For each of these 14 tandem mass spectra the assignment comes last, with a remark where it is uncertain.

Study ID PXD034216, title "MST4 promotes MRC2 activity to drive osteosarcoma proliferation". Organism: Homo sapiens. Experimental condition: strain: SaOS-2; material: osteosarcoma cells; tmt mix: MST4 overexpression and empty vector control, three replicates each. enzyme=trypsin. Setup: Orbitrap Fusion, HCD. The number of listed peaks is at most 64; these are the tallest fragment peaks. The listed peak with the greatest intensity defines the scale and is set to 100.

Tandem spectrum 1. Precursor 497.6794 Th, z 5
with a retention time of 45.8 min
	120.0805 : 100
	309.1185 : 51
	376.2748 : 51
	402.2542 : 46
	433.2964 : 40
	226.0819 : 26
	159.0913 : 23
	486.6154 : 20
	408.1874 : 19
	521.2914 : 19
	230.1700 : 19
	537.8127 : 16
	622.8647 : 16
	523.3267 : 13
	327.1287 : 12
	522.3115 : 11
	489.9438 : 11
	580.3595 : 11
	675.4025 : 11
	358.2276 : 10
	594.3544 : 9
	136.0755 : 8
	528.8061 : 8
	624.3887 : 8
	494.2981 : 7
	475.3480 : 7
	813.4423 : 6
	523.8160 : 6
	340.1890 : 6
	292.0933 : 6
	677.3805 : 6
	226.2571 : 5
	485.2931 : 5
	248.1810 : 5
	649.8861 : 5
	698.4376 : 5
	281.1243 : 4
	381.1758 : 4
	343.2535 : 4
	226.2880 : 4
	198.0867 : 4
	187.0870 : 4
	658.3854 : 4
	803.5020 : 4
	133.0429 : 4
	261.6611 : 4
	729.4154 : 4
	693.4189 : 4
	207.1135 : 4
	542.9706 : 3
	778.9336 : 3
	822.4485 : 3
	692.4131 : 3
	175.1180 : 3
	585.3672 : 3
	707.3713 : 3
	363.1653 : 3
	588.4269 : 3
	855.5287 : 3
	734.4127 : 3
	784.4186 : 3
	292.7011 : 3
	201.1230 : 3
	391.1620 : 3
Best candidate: (tmt)-K(tmt)TDPSSLGAT(-h2o)SASFNFGK(tmt)
Est. probability: 0.45
Other possibilities: (tmt)-K(tmt)TDPSSLGATS(-h2o)ASFNFGK(tmt) (prob. 0.35); (tmt)-K(tmt)TDPSSLGATSAS(-h2o)FNFGK(tmt) (prob. 0.05)
Identified fragments, assuming the first: 376.2748 (y1), 433.2964 (y2), 580.3595 (y3), 803.5020 (b3), 402.2542 (b3²⁺), 494.2981 (b5²⁺), 537.8127 (b6²⁺), 594.3544 (b7²⁺), 622.8647 (b8²⁺), 658.3854 (b9²⁺), 778.9336 (b12²⁺), 822.4485 (b13²⁺), 677.3805 (y4-NH3), 485.2931 (b5-H2O²⁺), 528.8061 (b6-H2O²⁺), 734.4127 (b11-H2O²⁺), 813.4423 (b13-H2O²⁺), 201.1230 (int SL), 120.0805 (Imm-F), 230.1700 (whole tag)

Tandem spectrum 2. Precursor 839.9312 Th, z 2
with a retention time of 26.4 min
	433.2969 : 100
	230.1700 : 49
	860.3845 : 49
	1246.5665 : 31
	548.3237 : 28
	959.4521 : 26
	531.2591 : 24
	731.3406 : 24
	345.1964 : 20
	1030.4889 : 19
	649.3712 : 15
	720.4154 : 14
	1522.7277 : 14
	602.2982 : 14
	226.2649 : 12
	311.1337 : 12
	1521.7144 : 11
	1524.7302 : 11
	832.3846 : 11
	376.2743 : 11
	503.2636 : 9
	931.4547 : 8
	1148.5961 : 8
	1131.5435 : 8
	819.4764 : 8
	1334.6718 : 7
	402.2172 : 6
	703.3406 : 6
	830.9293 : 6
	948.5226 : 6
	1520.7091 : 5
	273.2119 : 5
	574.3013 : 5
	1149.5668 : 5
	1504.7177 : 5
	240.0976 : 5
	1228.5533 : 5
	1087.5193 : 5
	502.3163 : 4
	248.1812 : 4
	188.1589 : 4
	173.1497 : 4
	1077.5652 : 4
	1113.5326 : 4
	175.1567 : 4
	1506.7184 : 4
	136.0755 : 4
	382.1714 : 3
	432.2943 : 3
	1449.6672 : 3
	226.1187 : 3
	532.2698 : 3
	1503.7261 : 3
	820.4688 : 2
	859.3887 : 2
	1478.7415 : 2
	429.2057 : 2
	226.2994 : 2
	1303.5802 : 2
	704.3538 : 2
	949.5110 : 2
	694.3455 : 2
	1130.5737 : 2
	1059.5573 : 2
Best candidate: (tmt)-DGEAEEVATN(deam)GK(tmt)
Est. probability: 0.99
PTMs: a TMT 6/10/11-plex tag on the N-terminus, deamidation on N10 and a TMT 6/10/11-plex tag on K12
Precursor error: +0.9 ppm
Identified fragments: 376.2743 (y1), 433.2969 (y2), 548.3237 (y3), 649.3712 (y4), 720.4154 (y5), 819.4764 (y6), 948.5226 (y7), 1077.5652 (y8), 1148.5961 (y9), 1334.6718 (y11), 345.1964 (b1), 402.2172 (b2), 531.2591 (b3), 602.2982 (b4), 731.3406 (b5), 860.3845 (b6), 959.4521 (b7), 1030.4889 (b8), 1131.5435 (b9), 1246.5665 (b10), 1303.5802 (b11), 1059.5573 (y8-H2O), 1130.5737 (y9-H2O), 1113.5326 (b9-H2O), 1228.5533 (b10-H2O), 503.2636 (a3), 574.3013 (a4), 703.3406 (a5), 832.3846 (a6), 931.4547 (a7), 830.9293 (p-H2O²⁺), 230.1700 (whole tag)

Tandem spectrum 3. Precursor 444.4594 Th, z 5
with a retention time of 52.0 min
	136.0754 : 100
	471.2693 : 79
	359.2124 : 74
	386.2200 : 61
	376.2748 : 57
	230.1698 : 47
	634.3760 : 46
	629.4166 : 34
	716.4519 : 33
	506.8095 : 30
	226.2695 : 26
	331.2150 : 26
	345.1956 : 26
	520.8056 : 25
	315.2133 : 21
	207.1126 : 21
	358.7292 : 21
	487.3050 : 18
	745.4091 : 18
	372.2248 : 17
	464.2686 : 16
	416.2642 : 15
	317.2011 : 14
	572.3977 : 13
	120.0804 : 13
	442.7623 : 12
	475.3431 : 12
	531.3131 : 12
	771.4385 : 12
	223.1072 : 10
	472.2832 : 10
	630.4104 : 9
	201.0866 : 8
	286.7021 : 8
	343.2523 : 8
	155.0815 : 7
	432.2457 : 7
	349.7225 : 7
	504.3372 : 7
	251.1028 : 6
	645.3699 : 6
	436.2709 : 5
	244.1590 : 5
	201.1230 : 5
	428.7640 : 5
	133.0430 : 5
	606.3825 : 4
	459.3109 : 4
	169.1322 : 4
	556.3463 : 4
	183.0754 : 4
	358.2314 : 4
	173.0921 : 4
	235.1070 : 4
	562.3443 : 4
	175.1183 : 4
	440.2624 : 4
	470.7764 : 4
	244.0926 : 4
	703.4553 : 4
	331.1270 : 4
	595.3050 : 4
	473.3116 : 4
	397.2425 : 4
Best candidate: (tmt)-QLYHLGVVEAYSGLT(-h2o)K(tmt)
Est. probability: 0.90
PTMs: a TMT 6/10/11-plex tag on the N-terminus, dehydration on T15 and a TMT 6/10/11-plex tag on K16
Precursor error: +1.9 ppm
Identified fragments: 376.2748 (y1), 459.3109 (y2), 572.3977 (y3), 286.7021 (y3²⁺), 629.4166 (y4), 315.2133 (y4²⁺), 716.4519 (y5), 358.7292 (y5²⁺), 440.2624 (y6²⁺), 358.2314 (b1), 634.3760 (b3), 771.4385 (b4), 386.2200 (b4²⁺), 442.7623 (b5²⁺), 471.2693 (b6²⁺), 520.8056 (b7²⁺), 349.7225 (y5-H2O²⁺), 606.3825 (a3), 173.0921 (int EA-CO), 183.0754 (int EA-H2O), 201.0866 (int EA), 207.1126 (int AY-CO), 223.1072 (int YS-CO), 235.1070 (int AY), 251.1028 (int YS), 136.0754 (Imm-Y), 230.1698 (whole tag)

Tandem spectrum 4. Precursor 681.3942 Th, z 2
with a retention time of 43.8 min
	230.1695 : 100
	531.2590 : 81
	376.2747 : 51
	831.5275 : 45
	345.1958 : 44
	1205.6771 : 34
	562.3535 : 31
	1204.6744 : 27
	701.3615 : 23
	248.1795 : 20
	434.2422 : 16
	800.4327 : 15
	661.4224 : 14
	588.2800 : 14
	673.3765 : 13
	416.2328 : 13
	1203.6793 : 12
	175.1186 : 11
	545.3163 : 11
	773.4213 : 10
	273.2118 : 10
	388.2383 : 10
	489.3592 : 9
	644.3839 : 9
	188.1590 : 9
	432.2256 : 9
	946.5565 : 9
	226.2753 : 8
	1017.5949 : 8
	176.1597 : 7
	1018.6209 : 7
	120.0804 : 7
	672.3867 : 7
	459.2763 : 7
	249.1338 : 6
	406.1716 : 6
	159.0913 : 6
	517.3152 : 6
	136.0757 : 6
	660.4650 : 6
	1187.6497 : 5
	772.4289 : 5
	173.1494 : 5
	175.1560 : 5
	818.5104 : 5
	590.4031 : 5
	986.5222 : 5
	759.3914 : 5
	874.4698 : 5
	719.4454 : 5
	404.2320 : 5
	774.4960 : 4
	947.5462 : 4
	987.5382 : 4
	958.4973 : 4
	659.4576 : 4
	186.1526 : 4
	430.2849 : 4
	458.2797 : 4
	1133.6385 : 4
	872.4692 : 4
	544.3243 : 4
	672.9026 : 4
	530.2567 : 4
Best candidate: (tmt)-DAN(deam)GIVWK(tmt)
Est. probability: 0.99
PTMs: a TMT 6/10/11-plex tag on the N-terminus, deamidation on N3 and a TMT 6/10/11-plex tag on K8
Precursor error: -1.3 ppm
Identified fragments: 376.2747 (y1), 562.3535 (y2), 661.4224 (y3), 831.5275 (y5), 946.5565 (y6), 1017.5949 (y7), 345.1958 (b1), 416.2328 (b2), 531.2590 (b3), 588.2800 (b4), 701.3615 (b5), 800.4327 (b6), 388.2383 (a2), 672.3867 (p-H2O²⁺), 159.0913 (Imm-W), 230.1695 (whole tag)

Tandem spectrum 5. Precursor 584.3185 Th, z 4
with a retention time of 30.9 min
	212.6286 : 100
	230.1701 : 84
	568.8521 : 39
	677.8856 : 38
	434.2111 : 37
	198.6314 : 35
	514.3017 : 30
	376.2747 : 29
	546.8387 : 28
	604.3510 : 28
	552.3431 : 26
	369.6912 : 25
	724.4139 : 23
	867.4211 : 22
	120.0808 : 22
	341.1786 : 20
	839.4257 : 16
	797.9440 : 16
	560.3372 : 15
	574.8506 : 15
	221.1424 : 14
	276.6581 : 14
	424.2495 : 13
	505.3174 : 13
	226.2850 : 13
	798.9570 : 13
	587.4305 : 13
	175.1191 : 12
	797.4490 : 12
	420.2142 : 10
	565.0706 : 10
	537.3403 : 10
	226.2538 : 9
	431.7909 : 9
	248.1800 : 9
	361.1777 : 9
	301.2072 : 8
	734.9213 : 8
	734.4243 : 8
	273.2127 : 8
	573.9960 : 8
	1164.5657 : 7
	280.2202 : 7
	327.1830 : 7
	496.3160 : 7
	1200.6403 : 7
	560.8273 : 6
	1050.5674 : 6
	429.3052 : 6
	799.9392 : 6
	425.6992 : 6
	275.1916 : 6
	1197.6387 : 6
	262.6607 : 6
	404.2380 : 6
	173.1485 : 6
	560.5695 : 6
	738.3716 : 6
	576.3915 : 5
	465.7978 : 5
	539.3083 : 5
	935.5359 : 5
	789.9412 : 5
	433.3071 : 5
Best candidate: (tmt)-H(cam)QEGEIFDTEK(tmt)EK(tmt)
Est. probability: 0.90
PTMs: a TMT 6/10/11-plex tag on the N-terminus, carbamidomethylation on H1, a TMT 6/10/11-plex tag on K11 and a TMT 6/10/11-plex tag on K13
Precursor error: -1.0 ppm
Identified fragments: 376.2747 (y1), 505.3174 (y2), 431.7909 (y3²⁺), 496.3160 (y4²⁺), 546.8387 (y5²⁺), 604.3510 (y6²⁺), 677.8856 (y7²⁺), 734.4243 (y8²⁺), 424.2495 (b1), 212.6286 (b1²⁺), 276.6581 (b2²⁺), 341.1786 (b3²⁺), 738.3716 (b4), 369.6912 (b4²⁺), 867.4211 (b5), 434.2111 (b5²⁺), 789.9412 (y9-H2O²⁺), 361.1777 (b4-NH3²⁺), 425.6992 (b5-NH3²⁺), 839.4257 (a5), 120.0808 (Imm-F), 230.1701 (whole tag), 734.9213 (y8²⁺ M+1)

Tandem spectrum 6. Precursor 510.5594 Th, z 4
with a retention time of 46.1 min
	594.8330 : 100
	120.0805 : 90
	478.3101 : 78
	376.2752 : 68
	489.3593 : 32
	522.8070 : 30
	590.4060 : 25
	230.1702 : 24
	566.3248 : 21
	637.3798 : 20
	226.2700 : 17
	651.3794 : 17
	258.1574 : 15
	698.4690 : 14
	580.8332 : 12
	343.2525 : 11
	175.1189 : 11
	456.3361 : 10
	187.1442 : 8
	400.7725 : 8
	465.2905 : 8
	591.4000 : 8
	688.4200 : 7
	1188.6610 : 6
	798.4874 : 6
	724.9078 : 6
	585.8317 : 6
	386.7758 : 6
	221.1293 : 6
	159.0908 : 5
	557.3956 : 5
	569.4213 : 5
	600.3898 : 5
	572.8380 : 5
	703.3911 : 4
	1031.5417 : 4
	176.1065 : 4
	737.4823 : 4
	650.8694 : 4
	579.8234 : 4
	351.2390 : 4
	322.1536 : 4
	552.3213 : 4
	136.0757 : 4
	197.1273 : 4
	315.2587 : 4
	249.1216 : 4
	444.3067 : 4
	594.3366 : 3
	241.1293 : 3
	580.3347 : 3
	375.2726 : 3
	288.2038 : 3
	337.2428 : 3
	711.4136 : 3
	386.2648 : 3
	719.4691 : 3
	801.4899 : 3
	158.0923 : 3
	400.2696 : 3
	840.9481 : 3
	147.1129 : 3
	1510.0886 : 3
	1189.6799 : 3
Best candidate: (tmt)-NK(tmt)VEDSGIFTIK(tmt) isolated at M+1
Est. probability: 0.99
PTMs: a TMT 6/10/11-plex tag on the N-terminus, a TMT 6/10/11-plex tag on K2 and a TMT 6/10/11-plex tag on K12
Identified fragments: 376.2752 (y1), 489.3593 (y2), 590.4060 (y3), 351.2390 (b2²⁺), 400.7725 (b3²⁺), 465.2905 (b4²⁺), 522.8070 (b5²⁺), 566.3248 (b6²⁺), 1188.6610 (b7), 594.8330 (b7²⁺), 651.3794 (b8²⁺), 724.9078 (b9²⁺), 719.4691 (y4-H2O), 585.8317 (b7-H2O²⁺), 221.1293 (int FT-CO), 249.1216 (int FT), 120.0805 (Imm-F), 230.1702 (whole tag)

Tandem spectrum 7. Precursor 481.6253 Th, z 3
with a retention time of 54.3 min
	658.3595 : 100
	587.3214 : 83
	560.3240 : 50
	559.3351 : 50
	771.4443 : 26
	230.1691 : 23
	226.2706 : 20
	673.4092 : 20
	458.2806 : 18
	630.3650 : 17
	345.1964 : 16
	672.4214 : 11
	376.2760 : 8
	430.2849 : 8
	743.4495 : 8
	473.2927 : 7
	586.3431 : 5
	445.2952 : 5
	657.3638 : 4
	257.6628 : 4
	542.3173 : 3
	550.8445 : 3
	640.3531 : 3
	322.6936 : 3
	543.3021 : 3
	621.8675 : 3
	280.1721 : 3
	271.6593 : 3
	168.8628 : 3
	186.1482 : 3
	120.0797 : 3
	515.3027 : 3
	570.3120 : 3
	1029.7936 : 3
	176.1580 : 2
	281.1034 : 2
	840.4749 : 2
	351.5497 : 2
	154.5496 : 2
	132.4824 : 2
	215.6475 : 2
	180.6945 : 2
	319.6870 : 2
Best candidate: (tmt)-DLEALLNS(-h2o)K(tmt)
Est. probability: 0.90
PTMs: a TMT 6/10/11-plex tag on the N-terminus, dehydration on S8 and a TMT 6/10/11-plex tag on K9
Precursor error: -0.4 ppm
Identified fragments: 376.2760 (y1), 445.2952 (y2), 559.3351 (y3), 280.1721 (y3²⁺), 672.4214 (y4), 345.1964 (b1), 458.2806 (b2), 587.3214 (b3), 658.3595 (b4), 771.4443 (b5), 542.3173 (y3-NH3), 271.6593 (y3-NH3²⁺), 640.3531 (b4-H2O), 430.2849 (a2), 630.3650 (a4), 743.4495 (a5), 230.1691 (whole tag)

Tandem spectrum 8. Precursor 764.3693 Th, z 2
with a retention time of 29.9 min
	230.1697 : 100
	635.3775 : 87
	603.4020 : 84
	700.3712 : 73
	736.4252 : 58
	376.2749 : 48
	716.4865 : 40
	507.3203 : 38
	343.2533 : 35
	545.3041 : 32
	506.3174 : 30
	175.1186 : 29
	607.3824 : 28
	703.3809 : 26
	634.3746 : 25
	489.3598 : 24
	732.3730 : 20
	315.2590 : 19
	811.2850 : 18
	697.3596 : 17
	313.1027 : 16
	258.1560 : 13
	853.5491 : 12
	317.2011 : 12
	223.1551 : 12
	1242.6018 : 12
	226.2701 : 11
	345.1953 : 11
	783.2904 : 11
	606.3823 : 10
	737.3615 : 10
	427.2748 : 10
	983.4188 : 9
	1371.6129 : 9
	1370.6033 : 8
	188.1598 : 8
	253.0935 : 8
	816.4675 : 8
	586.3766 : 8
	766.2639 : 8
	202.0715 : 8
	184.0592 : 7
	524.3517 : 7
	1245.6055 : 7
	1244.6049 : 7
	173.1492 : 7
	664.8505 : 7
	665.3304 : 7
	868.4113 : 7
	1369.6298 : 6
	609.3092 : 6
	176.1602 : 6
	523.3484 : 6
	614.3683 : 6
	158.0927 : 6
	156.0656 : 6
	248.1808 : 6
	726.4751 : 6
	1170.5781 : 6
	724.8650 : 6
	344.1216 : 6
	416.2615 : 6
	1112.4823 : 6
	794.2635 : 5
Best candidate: (tmt)-DYTQMN(deam)ELQR
Est. probability: 0.80
Identified fragments: 175.1186 (y1), 416.2615 (y3), 545.3041 (y4), 345.1953 (b1), 609.3092 (b3), 737.3615 (b4), 868.4113 (b5), 983.4188 (b6), 1112.4823 (b7), 158.0927 (y1-NH3), 317.2011 (a1), 230.1697 (whole tag)

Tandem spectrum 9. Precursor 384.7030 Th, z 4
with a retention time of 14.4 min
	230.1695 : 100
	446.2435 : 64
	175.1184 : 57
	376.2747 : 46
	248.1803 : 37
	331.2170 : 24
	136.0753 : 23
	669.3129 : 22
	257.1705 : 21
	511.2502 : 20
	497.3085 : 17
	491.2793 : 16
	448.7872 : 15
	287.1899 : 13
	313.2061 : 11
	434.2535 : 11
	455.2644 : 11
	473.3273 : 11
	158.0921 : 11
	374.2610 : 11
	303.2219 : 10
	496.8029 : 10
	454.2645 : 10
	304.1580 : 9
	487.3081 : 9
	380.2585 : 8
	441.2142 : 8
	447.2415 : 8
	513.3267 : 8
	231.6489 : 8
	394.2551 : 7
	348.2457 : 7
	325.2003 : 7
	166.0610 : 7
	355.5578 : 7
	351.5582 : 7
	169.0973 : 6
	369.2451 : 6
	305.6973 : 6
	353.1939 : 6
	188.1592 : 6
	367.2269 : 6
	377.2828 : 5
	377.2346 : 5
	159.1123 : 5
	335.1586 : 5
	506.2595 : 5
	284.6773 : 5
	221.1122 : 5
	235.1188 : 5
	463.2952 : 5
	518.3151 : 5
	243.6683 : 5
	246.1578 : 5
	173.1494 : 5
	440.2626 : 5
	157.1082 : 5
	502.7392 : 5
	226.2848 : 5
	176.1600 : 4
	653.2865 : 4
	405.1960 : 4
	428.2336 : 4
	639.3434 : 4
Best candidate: (tmt)-TDPS(-h2o)VRPMHER
Est. probability: 0.75
Other possibilities: (tmt)-TD(-h2o)PSVRPMHER (prob. 0.05)
Identified fragments, assuming the first: 175.1184 (y1), 304.1580 (y2), 441.2142 (y3), 221.1122 (y3²⁺), 669.3129 (y5), 335.1586 (y5²⁺), 331.2170 (b1), 446.2435 (b2), 434.2535 (b6²⁺), 157.1082 (y1-H2O), 158.0921 (y1-NH3), 428.2336 (b2-H2O), 303.2219 (a1), 230.1695 (whole tag)

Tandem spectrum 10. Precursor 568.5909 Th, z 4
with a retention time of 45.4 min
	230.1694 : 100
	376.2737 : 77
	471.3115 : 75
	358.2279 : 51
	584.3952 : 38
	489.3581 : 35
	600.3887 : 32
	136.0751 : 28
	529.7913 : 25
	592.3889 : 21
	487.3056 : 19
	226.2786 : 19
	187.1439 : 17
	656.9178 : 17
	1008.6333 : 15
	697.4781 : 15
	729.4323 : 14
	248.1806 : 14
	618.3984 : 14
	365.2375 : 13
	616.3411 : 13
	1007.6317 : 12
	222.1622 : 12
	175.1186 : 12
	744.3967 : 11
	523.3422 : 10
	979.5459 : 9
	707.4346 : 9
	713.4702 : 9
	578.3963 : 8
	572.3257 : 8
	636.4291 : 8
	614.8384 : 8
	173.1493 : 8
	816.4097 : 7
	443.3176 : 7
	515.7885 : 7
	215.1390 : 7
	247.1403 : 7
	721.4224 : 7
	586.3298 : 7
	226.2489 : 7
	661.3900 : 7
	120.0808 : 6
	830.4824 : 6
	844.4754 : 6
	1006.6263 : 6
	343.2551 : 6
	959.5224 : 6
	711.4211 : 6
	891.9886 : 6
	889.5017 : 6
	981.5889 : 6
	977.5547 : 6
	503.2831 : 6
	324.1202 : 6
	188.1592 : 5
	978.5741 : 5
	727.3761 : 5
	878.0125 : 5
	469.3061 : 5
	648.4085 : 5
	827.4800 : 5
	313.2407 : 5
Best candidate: (tmt)-QIILEK(tmt)EETE(-h2o)ELK(tmt)
Est. probability: 0.70
Other possibilities: (tmt)-QIILEK(tmt)EET(-h2o)EELK(tmt) (prob. 0.15); (tmt)-QIILEK(tmt)EETEE(-h2o)LK(tmt) (prob. 0.05)
Identified fragments, assuming the first: 376.2737 (y1), 489.3581 (y2), 618.3984 (y3), 729.4323 (y4), 830.4824 (y5), 959.5224 (y6), 844.4754 (y10²⁺), 358.2279 (b1), 471.3115 (b2), 584.3952 (b3), 697.4781 (b4), 592.3889 (b6²⁺), 656.9178 (b7²⁺), 827.4800 (b10²⁺), 891.9886 (b11²⁺), 600.3887 (y3-H2O), 711.4211 (y4-H2O), 648.4085 (b7-NH3²⁺), 443.3176 (a2), 487.3056 (int EK(tmt)), 713.4702 (int ILEK(tmt)), 230.1694 (whole tag)

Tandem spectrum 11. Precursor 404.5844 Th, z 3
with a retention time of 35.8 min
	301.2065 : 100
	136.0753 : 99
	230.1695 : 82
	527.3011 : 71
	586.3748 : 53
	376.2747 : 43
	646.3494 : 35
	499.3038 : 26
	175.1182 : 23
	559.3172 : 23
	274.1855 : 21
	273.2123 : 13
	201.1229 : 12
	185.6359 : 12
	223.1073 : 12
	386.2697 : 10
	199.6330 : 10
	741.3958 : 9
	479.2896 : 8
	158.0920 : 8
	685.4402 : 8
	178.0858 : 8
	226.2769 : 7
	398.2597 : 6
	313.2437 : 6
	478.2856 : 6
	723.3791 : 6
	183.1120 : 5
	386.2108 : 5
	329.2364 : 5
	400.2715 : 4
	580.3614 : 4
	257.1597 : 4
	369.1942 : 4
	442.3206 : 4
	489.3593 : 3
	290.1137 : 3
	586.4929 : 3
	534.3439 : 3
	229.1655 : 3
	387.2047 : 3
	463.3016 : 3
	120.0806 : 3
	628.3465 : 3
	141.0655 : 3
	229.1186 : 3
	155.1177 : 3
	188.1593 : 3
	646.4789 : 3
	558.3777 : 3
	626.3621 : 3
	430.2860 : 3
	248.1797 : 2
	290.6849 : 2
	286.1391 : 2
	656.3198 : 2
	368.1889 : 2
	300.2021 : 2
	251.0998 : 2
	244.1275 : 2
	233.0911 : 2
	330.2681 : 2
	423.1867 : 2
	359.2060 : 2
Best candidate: (tmt)-APEVD(-h2o)IK(tmt)
Est. probability: 0.90
PTMs: a TMT 6/10/11-plex tag on the N-terminus, dehydration on D5 and a TMT 6/10/11-plex tag on K7
Precursor error: -1.1 ppm
Identified fragments: 376.2747 (y1), 489.3593 (y2), 586.3748 (y3), 685.4402 (y4), 301.2065 (b1), 398.2597 (b2), 527.3011 (b3), 626.3621 (b4), 723.3791 (b5), 273.2123 (a1), 499.3038 (a3), 201.1229 (int EV-CO), 229.1186 (int EV), 423.1867 (int PEVD(-h2o)), 230.1695 (whole tag)

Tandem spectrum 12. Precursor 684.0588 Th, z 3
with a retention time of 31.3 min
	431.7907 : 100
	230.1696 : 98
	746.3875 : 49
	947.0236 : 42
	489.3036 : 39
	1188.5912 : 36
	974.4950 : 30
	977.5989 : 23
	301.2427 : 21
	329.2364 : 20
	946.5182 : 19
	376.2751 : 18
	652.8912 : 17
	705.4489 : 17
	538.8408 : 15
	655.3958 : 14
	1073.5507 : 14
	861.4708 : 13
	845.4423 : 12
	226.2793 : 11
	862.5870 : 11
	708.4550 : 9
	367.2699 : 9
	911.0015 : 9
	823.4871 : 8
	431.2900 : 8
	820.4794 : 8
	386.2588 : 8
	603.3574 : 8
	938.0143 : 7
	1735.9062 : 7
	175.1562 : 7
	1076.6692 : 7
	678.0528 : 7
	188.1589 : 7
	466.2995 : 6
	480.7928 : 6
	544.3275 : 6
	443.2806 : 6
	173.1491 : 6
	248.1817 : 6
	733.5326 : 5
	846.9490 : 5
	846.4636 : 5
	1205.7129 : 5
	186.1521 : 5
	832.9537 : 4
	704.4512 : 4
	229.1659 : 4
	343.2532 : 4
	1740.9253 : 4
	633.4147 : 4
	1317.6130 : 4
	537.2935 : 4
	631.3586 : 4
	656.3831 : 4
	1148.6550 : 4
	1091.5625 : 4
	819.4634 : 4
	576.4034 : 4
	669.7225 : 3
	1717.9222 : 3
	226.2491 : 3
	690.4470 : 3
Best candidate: (tmt)-VGGTSDVEVN(deam)EK(tmt)K(tmt)
Est. probability: 0.99
PTMs: a TMT 6/10/11-plex tag on the N-terminus, deamidation on N10, a TMT 6/10/11-plex tag on K12 and a TMT 6/10/11-plex tag on K13
Precursor error: -0.8 ppm
Identified fragments: 376.2751 (y1), 733.5326 (y2), 367.2699 (y2²⁺), 431.7907 (y3²⁺), 977.5989 (y4), 489.3036 (y4²⁺), 1076.6692 (y5), 538.8408 (y5²⁺), 1205.7129 (y6), 603.3574 (y6²⁺), 652.8912 (y7²⁺), 832.9537 (y11²⁺), 861.4708 (y12²⁺), 329.2364 (b1), 386.2588 (b2), 443.2806 (b3), 544.3275 (b4), 631.3586 (b5), 746.3875 (b6), 974.4950 (b8), 1188.5912 (b10), 480.7928 (y4-NH3²⁺), 301.2427 (a1), 678.0528 (p-H2O³⁺), 230.1696 (whole tag)

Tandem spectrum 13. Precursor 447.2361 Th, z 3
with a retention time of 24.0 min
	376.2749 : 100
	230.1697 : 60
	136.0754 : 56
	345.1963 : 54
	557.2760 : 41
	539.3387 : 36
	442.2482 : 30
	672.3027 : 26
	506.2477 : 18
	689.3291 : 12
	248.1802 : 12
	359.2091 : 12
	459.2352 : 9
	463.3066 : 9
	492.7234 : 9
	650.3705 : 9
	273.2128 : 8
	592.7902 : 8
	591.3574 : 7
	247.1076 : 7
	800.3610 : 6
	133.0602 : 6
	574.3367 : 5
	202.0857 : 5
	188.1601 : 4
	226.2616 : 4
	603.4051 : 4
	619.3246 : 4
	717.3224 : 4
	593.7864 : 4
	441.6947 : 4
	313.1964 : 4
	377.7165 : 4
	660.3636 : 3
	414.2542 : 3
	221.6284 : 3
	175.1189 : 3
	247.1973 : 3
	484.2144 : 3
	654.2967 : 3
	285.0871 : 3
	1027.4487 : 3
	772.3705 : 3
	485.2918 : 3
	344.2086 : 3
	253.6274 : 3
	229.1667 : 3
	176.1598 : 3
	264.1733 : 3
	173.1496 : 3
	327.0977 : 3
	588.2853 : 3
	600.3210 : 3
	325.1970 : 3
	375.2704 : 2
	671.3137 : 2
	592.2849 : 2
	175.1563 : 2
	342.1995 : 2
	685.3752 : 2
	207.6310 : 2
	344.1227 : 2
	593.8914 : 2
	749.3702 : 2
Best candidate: (tmt)-DPDDQYK(tmt) isolated at M+1
Est. probability: 0.99
PTMs: a TMT 6/10/11-plex tag on the N-terminus and a TMT 6/10/11-plex tag on K7
Identified fragments: 376.2749 (y1), 539.3387 (y2), 345.1963 (b1), 442.2482 (b2), 557.2760 (b3), 672.3027 (b4), 800.3610 (b5), 650.3705 (y3-NH3), 654.2967 (b4-H2O), 414.2542 (a2), 772.3705 (a5), 136.0754 (Imm-Y), 230.1697 (whole tag)

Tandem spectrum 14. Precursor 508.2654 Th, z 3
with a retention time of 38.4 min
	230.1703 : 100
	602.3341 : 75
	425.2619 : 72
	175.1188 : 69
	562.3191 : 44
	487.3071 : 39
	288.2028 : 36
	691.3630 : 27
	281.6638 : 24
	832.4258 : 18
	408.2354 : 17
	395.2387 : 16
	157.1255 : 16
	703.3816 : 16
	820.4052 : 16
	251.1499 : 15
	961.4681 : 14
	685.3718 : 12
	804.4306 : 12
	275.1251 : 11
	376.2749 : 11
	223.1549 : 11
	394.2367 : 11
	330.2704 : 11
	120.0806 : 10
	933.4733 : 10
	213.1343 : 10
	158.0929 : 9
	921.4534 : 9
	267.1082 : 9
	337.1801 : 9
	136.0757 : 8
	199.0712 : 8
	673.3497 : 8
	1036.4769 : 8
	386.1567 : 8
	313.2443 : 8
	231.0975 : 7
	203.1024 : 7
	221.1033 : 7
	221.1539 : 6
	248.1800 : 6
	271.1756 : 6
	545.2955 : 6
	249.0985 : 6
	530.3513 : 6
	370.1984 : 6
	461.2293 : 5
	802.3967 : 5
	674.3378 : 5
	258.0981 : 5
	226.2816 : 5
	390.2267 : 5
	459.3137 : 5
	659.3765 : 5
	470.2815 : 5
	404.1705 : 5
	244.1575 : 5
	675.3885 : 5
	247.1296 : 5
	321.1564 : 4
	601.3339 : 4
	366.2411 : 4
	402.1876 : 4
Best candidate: (tmt)-EAFNETN(deam)QAIR
Est. probability: 0.90
PTMs: a TMT 6/10/11-plex tag on the N-terminus and deamidation on N7
Precursor error: +7.7 ppm
Identified fragments: 175.1188 (y1), 288.2028 (y2), 487.3071 (y4), 244.1575 (y4²⁺), 602.3341 (y5), 703.3816 (y6), 832.4258 (y7), 691.3630 (b4), 820.4052 (b5), 921.4534 (b6), 1036.4769 (b7), 158.0929 (y1-NH3), 271.1756 (y2-NH3), 470.2815 (y4-NH3), 685.3718 (y6-H2O), 673.3497 (b4-H2O), 674.3378 (b4-NH3), 802.3967 (b5-H2O), 120.0806 (Imm-F), 230.1703 (whole tag)